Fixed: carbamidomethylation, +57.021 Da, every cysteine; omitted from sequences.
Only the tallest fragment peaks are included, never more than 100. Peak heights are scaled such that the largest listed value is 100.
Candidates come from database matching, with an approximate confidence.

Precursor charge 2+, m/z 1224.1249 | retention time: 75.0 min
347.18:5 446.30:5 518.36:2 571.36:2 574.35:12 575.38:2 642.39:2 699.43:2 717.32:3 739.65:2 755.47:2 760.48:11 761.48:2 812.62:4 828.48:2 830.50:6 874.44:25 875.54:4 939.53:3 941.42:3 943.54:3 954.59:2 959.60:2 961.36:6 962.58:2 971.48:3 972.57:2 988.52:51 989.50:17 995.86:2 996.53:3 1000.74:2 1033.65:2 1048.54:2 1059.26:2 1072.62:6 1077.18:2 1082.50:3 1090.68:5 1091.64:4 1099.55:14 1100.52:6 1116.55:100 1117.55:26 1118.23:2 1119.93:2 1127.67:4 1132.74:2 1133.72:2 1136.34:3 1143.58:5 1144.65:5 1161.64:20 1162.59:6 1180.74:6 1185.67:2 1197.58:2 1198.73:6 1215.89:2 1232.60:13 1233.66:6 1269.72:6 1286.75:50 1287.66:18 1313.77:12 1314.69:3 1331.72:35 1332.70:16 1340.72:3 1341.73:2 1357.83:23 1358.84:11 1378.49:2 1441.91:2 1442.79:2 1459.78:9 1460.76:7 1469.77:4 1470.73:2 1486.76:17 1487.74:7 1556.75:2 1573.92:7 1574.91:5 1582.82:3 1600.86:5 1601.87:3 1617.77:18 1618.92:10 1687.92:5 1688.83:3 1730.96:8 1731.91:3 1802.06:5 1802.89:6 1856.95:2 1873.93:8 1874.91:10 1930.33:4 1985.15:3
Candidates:
1. GFSILQAIMEAAVQNNWQVTAR (confidence 99%)
Modified residues: none; Calculated mass: 2446.2427 Da; Explained intensity: 87%; Cleavages seen: 15 of 21; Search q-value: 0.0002; Protein: Glutamate receptor 3 (Gria3, Q9Z2W9); Residues: 164-185; Neutral mass: 2446.235 Da
Matched peaks:
y3: 347.18
y4: 446.30
b5: 518.36
y5: 574.35
y5 13C: 575.38
b7-H2O: 699.43
b7: 717.32
y6: 760.48
y6 13C: 761.48
b8-H2O: 812.62
b8: 830.50
y7: 874.44
y7 13C: 875.54
b9-H2O: 943.54
y8-NH3: 971.48
y8: 988.52
y8 13C: 989.50
b10-H2O: 1072.62
b10: 1090.68
b10 13C: 1091.64
y9-NH3: 1099.55
y9-NH3 13C: 1100.52
y9: 1116.55
y9 13C: 1117.55
b11-H2O: 1143.58
b11-NH3: 1144.65
b11: 1161.64
b11 13C: 1162.59
y10-H2O: 1197.58
b12: 1232.60
b12 13C: 1233.66
y11-NH3: 1269.72
y11: 1286.75
y11 13C: 1287.66
b13-H2O: 1313.77
b13: 1331.72
b13 13C: 1332.70
y12-NH3: 1340.72
y12-NH3 13C: 1341.73
y12: 1357.83
y12 13C: 1358.84
b14: 1459.78
b14 13C: 1460.76
y13-NH3: 1469.77
y13-NH3 13C: 1470.73
y13: 1486.76
y13 13C: 1487.74
b15-NH3: 1556.75
b15: 1573.92
b15 13C: 1574.91
y14-NH3: 1600.86
y14-NH3 13C: 1601.87
y14: 1617.77
y14 13C: 1618.92
b16: 1687.92
b16 13C: 1688.83
y15: 1730.96
y15 13C: 1731.91
y16: 1802.06
y16 13C: 1802.89
b17-NH3: 1856.95
b17: 1873.93
b17 13C: 1874.91

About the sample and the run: Species listed for the study: Mus musculus and Rattus norvegicus. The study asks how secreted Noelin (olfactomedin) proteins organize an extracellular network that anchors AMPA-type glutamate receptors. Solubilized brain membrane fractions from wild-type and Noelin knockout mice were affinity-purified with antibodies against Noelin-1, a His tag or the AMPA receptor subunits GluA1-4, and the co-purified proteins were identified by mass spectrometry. The sample: method: Orbitrap Elite, nanoLC-MS/MS, CID top-10, positive; genotype: wild type; treatment: affinity purification with anti-GluA1-4 antibody mix. Digestion: trypsin. Fragmentation: CID. Fragment m/z values are accurate only to about 0.5.